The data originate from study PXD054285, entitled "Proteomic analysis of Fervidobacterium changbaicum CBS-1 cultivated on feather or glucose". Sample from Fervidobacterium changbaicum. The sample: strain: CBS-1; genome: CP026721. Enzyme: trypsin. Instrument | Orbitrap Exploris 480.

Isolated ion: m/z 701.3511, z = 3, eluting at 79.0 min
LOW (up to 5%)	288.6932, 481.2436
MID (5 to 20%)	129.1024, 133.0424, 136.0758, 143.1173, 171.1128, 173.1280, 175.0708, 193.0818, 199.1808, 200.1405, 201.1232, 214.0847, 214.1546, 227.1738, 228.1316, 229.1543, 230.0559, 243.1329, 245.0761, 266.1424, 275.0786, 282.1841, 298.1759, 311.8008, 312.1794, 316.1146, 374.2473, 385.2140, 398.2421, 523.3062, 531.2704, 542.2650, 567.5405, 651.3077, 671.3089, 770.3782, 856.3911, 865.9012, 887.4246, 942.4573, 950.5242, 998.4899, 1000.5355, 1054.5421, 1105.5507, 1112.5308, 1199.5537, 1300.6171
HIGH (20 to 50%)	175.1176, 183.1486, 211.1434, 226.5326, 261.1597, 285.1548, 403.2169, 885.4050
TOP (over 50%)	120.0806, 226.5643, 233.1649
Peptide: IFILDEATSNIDVETEHR
Assignment confidence: high, 99%
Chemical formula: C91H144N24O33 | Monoisotopic mass: 2101.0328 Da | Precursor error: -0.6 ppm | Matched intensity: 40% | Species: Fervidobacterium changbaicum | Precursor neutral mass: 2101.031 Da | Residues whose order the peaks leave open: I1-F2, L4-A7, T15-E16
Peaks accounted for:
  120.0806 immonium F
  175.1176 y1
  233.1649 a2
  261.1597 b2
  312.1794 y2
  316.1146 int(DEA)
  374.2473 b3
  542.2650 y4
  671.3089 y5
  770.3782 y6
  856.3911 y15-NH3 2+
  885.4050 y7
  998.4899 y8
  1112.5308 y9
  1199.5537 y10
  1300.6171 y11